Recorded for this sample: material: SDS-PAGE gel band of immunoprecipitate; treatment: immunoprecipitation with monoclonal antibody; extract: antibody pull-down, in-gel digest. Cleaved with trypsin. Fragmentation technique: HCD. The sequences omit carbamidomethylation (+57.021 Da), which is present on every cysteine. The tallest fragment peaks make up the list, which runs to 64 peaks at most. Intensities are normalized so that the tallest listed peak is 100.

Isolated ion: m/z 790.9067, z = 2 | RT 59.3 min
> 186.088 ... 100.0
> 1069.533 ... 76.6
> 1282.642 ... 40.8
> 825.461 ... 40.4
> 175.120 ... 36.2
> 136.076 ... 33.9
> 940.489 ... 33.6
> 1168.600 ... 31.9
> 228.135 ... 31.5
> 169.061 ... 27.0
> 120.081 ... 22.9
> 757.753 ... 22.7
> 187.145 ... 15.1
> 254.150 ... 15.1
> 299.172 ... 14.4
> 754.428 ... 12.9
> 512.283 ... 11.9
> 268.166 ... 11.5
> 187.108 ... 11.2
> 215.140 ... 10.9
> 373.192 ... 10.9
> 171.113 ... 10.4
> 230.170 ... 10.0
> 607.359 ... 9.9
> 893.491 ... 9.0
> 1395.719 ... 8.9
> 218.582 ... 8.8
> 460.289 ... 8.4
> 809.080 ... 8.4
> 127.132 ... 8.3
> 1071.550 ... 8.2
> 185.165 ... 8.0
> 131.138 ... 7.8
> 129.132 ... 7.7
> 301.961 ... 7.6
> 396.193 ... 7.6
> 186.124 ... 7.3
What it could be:
- ANINVEN(deam)AFFTLAR, probability 0.99
PTMs: deamidation on N7
Calculated mass: 1579.7995 Da
Error: -0.4 ppm
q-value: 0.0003
Protein: Ras-related protein Rab-8A (RAB8A, P61006)
Observed mass: 1579.799 Da
Residues whose order the peaks leave open: A1-N2, T11-A13
Peak assignments:
> 186.088 ... 100.0 b2
> 1069.533 ... 76.6 y9
> 1282.642 ... 40.8 y11
> 825.461 ... 40.4 y7
> 175.120 ... 36.2 y1
> 136.076 ... 33.9 none
> 940.489 ... 33.6 y8
> 1168.600 ... 31.9 y10
> 228.135 ... 31.5 int(NI)
> 169.061 ... 27.0 b2-NH3
> 120.081 ... 22.9 Imm-F
> 757.753 ... 22.7 none
> 187.145 ... 15.1 int(TL-CO)
> 254.150 ... 15.1 none
> 299.172 ... 14.4 b3
> 754.428 ... 12.9 y6
> 512.283 ... 11.9 b5
> 268.166 ... 11.5 none
> 187.108 ... 11.2 none
> 215.140 ... 10.9 int(TL)
> 373.192 ... 10.9 none
> 171.113 ... 10.4 none
> 230.170 ... 10.0 none
> 607.359 ... 9.9 y5
> 893.491 ... 9.0 none
> 1395.719 ... 8.9 y12
> 218.582 ... 8.8 none
> 460.289 ... 8.4 y4
> 809.080 ... 8.4 none
> 127.132 ... 8.3 none
> 1071.550 ... 8.2 none
> 185.165 ... 8.0 none
> 131.138 ... 7.8 none
> 129.132 ... 7.7 none
> 301.961 ... 7.6 none
> 396.193 ... 7.6 int(FFT)
> 186.124 ... 7.3 none